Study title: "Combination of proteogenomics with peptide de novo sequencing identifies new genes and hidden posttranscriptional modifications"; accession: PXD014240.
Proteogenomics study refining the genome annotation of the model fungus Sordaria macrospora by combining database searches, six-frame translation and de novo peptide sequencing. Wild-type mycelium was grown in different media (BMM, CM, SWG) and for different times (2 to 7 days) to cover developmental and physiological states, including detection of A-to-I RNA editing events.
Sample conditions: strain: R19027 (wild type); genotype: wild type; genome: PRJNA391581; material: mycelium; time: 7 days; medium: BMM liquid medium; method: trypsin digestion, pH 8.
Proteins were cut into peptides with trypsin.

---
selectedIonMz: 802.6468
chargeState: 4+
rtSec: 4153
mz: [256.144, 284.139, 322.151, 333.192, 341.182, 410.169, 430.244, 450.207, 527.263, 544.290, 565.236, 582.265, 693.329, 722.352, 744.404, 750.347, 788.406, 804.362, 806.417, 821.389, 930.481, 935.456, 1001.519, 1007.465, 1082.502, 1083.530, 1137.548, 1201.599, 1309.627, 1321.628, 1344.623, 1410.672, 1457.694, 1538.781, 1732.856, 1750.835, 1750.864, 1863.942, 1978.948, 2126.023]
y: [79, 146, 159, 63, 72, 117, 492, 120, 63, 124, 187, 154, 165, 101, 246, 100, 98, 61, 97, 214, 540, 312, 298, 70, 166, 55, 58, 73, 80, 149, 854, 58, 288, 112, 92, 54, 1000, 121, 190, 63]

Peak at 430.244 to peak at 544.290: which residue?
Measured gap 114.046 versus residue mass 114.043: a match to asparagine (N).

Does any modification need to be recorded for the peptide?
Yes. To report: acetylation on the N-terminus.

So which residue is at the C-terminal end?
Lysine, written K.

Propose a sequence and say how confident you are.
[Acetyl]-AAHQDKIEFFDIPDKTGNHAWSLNPWK 99%

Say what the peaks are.
256.144: int PW-CO
284.139: int PW
322.151: b3+
333.192: y2+
341.182: int PDK
410.169: int FFD
430.244: y3+
450.207: b4+
527.263: y4-NH3+
544.290: y4+
565.236: b5+
693.329: b6+
744.404: y6+
788.406: b7-H2O+
806.417: b7+
930.481: y7+
935.456: b8+
1001.519: y8+
1309.627: y11+
1344.623: b11+
1410.672: y12+
1457.694: b12+
1538.781: y13+
1732.856: y15-H2O+
1750.864: y15+
1863.942: y16+
1978.948: y17+
2126.023: y18+

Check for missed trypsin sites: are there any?
The number of missed sites is 2: after K6 and K15.

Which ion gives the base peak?
Peak at m/z 1750.864, assigned y15+: the last 15 residues (PDKTGNHAWSLNPWK), charge 1+.

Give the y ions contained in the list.
y2, y3, y4, y6, y7, y8, y11, y12, y13, y15, y16, y17 and y18.